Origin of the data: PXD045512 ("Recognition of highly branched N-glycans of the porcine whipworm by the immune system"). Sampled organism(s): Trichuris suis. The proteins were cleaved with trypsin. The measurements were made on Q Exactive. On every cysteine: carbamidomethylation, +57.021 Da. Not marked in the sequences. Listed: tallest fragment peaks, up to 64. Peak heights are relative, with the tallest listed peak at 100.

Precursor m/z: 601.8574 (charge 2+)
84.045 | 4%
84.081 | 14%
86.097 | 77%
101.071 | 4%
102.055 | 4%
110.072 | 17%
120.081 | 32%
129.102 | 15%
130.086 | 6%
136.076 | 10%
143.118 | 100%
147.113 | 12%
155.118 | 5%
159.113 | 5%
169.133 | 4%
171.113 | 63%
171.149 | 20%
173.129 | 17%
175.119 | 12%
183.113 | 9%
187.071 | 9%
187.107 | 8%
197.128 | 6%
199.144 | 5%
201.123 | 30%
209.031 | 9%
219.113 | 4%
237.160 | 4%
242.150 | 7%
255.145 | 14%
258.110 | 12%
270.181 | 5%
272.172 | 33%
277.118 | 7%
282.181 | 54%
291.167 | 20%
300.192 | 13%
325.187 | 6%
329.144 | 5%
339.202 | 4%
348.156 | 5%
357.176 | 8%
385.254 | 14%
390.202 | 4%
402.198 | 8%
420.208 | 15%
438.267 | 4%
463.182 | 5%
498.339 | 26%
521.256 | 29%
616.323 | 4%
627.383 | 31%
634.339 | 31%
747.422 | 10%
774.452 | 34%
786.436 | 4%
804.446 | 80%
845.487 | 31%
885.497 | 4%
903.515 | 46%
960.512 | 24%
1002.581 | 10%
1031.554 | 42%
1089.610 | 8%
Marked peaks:
* 84.045 = E-H2O immonium
* 84.081 = K-NH3 immonium
* 86.097 = L/I immonium
* 102.055 = E immonium
* 129.102 = y1-H2O
* 130.086 = y1-NH3
* 147.113 = y1
* 159.113 = SV-CO internal
* 171.149 = VV-CO internal
* 173.129 = a2
* 183.113 = b2-H2O
* 187.071 = EG internal
* 187.107 = SV internal
* 199.144 = VV internal
* 201.123 = b2
* 270.181 = VGI internal
* 282.181 = b3-H2O
* 291.167 = y3
* 300.192 = b3
* 402.198 = y4-H2O
* 420.208 = y4
* 438.267 = b5-H2O
* 521.256 = y5
* 616.323 = y6-H2O
* 634.339 = y6
* 747.422 = y7
* 786.436 = y8-H2O
* 804.446 = y8
* 885.497 = y9-H2O
* 903.515 = y9
* 1002.581 = y10
* 1089.610 = y11
What it could be:
* LSVVGILTEGSK (confidence 90%)
Modified residues: none
Elemental formula: C53H95N13O18
Monoisotopic mass: 1201.6918 Da
Precursor error: +7.0 ppm
Matched intensity: 50%
Bonds covered: 10 of 11
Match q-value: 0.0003
Protein match: TROVE domain-containing protein (M513_00462, A0A085NRF2)
Residues: 350-361
Organism: Trichuris suis
Precursor neutral mass: 1201.700 Da
Probably co-isolated: AVADAFEIIPR/2 at m/z 601.34, with b2 171.113, y1 175.119, b3 242.150, y2 272.172, b4 357.176, y3 385.254, y4 498.339, y5 627.383, y6 774.452, y7 845.487, y8 960.512, y9 1031.554